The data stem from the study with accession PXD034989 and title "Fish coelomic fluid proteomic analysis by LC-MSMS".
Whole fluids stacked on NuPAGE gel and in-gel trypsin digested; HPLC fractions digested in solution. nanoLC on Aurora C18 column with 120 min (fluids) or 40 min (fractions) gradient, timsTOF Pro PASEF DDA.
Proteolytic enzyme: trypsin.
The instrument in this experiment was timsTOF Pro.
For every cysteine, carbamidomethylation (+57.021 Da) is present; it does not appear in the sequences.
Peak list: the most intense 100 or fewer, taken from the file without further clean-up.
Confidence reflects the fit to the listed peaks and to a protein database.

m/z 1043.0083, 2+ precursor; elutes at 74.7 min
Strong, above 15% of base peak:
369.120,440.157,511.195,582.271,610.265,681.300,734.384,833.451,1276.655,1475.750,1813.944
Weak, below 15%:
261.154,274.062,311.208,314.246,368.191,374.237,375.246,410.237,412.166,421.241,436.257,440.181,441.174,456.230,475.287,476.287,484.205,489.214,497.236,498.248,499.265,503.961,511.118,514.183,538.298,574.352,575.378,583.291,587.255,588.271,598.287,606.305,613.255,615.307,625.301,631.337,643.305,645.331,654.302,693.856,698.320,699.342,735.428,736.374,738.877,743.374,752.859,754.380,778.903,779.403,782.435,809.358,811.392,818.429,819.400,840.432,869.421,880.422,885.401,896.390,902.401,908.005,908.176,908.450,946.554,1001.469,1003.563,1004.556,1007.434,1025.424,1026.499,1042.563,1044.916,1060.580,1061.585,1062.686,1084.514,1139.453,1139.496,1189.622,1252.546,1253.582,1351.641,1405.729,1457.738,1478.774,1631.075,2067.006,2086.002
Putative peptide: [-17.0265]-QCPAAVAQSEGGLVCVTINK (0.99)
Elemental formula: C87H145N25O30S2
Monoisotopic mass: 2084.0031 Da
Intensity explained: 75%
Cleavages seen: 16 of 19
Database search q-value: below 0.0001
Neutral mass: 2084.002 Da
Order taken from the database: Q1-C2, G12-L13, N19-K20
Marked peaks: 261.154 y2, 369.120 b3, 374.237 y3, 410.237 internal-PAAVA, 412.166 a4, 440.157 b4, 475.287 y4, 476.287 y4 iso1, 511.195 b5, 538.298 internal-PAAVAQ, 574.352 y5, 582.271 a6, 610.265 b6, 681.300 b7, 693.856 y13-H2O^2, 734.384 y6, 778.903 y15-H2O^2, 779.403 y15-H2O^2 iso1, 809.358 b8, 833.451 y7, 896.390 b9, 1003.563 y9, 1007.434 b10-H2O, 1025.424 b10, 1060.580 y10, 1061.585 y10 iso1, 1189.622 y11, 1252.546 b13, 1276.655 y12, 1351.641 b14, 1457.738 y14-H2O, 1475.750 y14, 1813.944 y18